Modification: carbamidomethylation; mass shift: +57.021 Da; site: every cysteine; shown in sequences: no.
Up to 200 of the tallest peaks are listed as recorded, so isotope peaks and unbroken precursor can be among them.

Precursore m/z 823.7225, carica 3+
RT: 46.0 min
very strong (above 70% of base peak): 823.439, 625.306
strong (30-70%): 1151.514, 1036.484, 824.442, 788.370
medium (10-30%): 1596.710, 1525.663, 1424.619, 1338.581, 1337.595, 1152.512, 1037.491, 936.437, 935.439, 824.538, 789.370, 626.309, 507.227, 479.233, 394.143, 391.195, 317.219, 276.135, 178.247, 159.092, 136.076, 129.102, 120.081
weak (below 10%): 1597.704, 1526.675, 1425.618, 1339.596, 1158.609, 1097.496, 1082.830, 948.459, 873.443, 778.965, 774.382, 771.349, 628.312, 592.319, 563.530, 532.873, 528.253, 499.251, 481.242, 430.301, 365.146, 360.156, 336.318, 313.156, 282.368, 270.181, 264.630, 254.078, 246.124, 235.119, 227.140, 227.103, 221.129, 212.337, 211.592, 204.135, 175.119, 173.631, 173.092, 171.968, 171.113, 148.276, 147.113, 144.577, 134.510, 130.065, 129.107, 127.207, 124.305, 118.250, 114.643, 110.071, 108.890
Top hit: [Acetyl]-DNKVFGAVATSWDTFYPHSER
Confidence in the match: 90%
Close rivals: none close
Modified residues: acetylation on the N-terminus; Calculated monoisotopic mass: 2468.1397 Da; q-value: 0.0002; Residues whose order the peaks leave open: D1-V4, F5-A7, S19-E20
Assigned peaks:
m/z 175.12: y1
m/z 391.20: y3
m/z 528.25: y4
m/z 264.63: y4++
m/z 625.31: y5
m/z 313.16: y5++
m/z 788.37: y6
m/z 935.44: y7
m/z 1036.48: y8
m/z 1151.51: y9
m/z 1337.60: y10
m/z 1424.62: y11
m/z 1525.66: y12
m/z 1596.71: y13
m/z 499.25: b4
m/z 774.38: b7
m/z 873.44: b8
m/z 771.35: y6-NH3
m/z 254.08: b2-H2O
m/z 481.24: b4-H2O
m/z 628.31: b5-H2O
m/z 171.11: int AV
m/z 173.09: int AT
m/z 235.12: int PH
m/z 276.14: int FGA
m/z 110.07: immonium H
m/z 120.08: immonium F
m/z 136.08: immonium Y
m/z 159.09: immonium W
m/z 626.31: y5 13C
m/z 789.37: y6 13C
m/z 936.44: y7 13C
m/z 1037.49: y8 13C
m/z 1152.51: y9 13C
m/z 1425.62: y11 13C
m/z 1526.68: y12 13C
m/z 1597.70: y13 13C

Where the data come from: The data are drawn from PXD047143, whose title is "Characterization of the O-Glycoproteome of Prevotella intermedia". Derived from Prevotella intermedia ATCC 25611 = DSM 20706. Protease for the digest: trypsin. Spectra from Orbitrap Fusion Lumos.